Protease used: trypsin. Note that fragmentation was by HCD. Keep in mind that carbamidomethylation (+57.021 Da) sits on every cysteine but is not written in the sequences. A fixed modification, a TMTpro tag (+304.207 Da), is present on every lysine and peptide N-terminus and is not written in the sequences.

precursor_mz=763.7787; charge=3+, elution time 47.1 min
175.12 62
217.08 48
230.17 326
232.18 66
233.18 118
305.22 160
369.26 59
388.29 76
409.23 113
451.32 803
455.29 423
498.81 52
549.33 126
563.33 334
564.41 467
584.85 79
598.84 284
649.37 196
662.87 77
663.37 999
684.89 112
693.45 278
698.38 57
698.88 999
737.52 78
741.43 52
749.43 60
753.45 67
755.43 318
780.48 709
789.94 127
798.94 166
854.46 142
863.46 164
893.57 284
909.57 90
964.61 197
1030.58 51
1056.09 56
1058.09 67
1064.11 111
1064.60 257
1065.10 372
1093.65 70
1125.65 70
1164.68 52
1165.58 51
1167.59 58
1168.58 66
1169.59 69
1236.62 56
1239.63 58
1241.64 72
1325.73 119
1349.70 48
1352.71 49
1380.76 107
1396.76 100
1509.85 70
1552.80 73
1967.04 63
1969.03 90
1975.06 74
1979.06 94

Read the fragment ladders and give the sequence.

Precursor m/z 763.7787 at 3+ works out to 2288.314 Da neutral mass.

y ladder as read from the C-terminus, with water plus a proton (19.018) as the base:
y1 451.32: +432.30 = K(+304.21)
y2 564.41: +113.09 = L/I
y3 693.45: +129.04 = E
y4 780.48: +87.03 = S
y5 893.57: +113.09 = L/I
y6 964.61: +71.04 = A
y7 1093.65: +129.04 = E
y8 1164.68: +71.03 = A
y10 1380.76: +216.08 = possibly D + T, or E + S
y12 1552.80: +172.04 = possibly D + G
Intact peptide (MH+) less the final y ion: 736.52 = K(+304.21) with the terminal +304.21

Stepping through the b ions from the N-terminus, beginning from a proton (1.007):
b1 737.52: +736.51 = K(+304.21) with the terminal +304.21
b3 909.57: +172.05 = possibly D + G
b5 1125.65: +216.08 = possibly D + T, or E + S
b7 1325.73: +200.08 = possibly A + E
b8 1396.76: +71.03 = A
b9 1509.85: +113.09 = L/I

Result: K[172.05][216.08]AEALSELK, incomplete where a mass is shown. L is written for L/I.

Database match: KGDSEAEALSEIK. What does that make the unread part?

- GD: calculated 172.048, observed 172.05
- SE: calculated 216.075, observed 216.08
The whole peptide comes to 2288.305 Da, against 2288.314 measured.

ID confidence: near certain, 99%
Labelled peaks:
217.08  int. SE
305.22  intact tag
369.26  b_1++
451.32  y_1
455.29  b_3++
498.81  b_4++
563.33  b_5++
564.41  y_2
598.84  b_6++
663.37  b_7++
693.45  y_3
698.88  b_8++
737.52  b_1
755.43  b_9++
780.48  y_4
789.94  b_10-H2O++
798.94  b_10++
854.46  b_11-H2O++
863.46  b_11++
893.57  y_5
909.57  b_3
964.61  y_6
1093.65  y_7
1125.65  b_5
1164.68  y_8
1325.73  b_7
1380.76  y_10
1396.76  b_8
1509.85  b_9
1552.80  y_12